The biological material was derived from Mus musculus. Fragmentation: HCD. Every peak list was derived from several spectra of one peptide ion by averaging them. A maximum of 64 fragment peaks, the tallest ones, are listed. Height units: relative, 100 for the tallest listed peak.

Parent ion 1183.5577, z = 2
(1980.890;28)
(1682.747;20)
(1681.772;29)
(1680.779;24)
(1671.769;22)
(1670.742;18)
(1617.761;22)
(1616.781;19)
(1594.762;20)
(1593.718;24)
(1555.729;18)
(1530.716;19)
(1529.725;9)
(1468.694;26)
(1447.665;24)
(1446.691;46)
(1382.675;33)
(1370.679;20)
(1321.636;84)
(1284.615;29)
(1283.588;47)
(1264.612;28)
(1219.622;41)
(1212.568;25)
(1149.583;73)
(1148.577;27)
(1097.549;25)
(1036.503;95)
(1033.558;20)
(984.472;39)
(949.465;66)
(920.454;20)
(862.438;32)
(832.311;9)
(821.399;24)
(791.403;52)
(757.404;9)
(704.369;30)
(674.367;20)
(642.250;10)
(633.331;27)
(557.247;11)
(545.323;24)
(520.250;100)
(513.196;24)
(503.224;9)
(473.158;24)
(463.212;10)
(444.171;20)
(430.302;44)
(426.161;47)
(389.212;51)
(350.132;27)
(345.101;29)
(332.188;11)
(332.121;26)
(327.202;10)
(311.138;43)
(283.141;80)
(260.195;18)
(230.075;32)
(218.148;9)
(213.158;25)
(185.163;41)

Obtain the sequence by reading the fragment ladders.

Precursor (2+) at m/z 1183.5577: neutral mass 2365.101 Da.

The y ladder begins at 19.018 (water plus a proton) and is read from the C-terminus:
y2 218.148: +199.130 = possibly A + K
y3 332.188: +114.040 = N
y4 389.212: +57.024 = G
y5 520.250: +131.038 = M
y6 633.331: +113.081 = L/I
y7 704.369: +71.038 = A
y8 791.403: +87.034 = S
y9 862.438: +71.035 = A
y10 949.465: +87.027 = S
y11 1036.503: +87.038 = S
y12 1149.583: +113.080 = L/I
y13 1264.612: +115.029 = D
y14 1321.636: +57.024 = G
y15 1468.694: +147.058 = F
y16 1555.729: +87.035 = S
y17 1670.742: +115.013 = D
y19 1980.890: +310.148 = possibly F + Y
Last y ion to MH+: 385.22 = an unassigned stretch

That gives {385.22}{310.148}DSFGDLSSASALMGN{199.130}; these steps do not settle the rest. I and L are not distinguished.

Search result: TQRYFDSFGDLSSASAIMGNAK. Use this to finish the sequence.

385.22 = TQR (calculated 385.207)
310.148 = YF (calculated 310.132)
199.130 = AK (calculated 199.132)
The peptide's calculated mass is 2365.101 Da.

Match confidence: firm
Fragment assignments: 520.250 y5; 1036.503 y11; 1321.636 y14; 1149.583 y12; 949.465 y10; 791.403 y8; 389.212 y4; 426.161 YFD internal; 862.438 y9; 704.369 y7; 1980.890 y19; 1264.612 y13; 350.132 FDS internal; 633.331 y6; 332.121 FDS-H2O internal; 1468.694 y15; 513.196 YFDS internal; 1671.769 y17 13C; 1555.729 y16; 1670.742 y17; 332.188 y3; 218.148 y2; 503.224 y5-NH3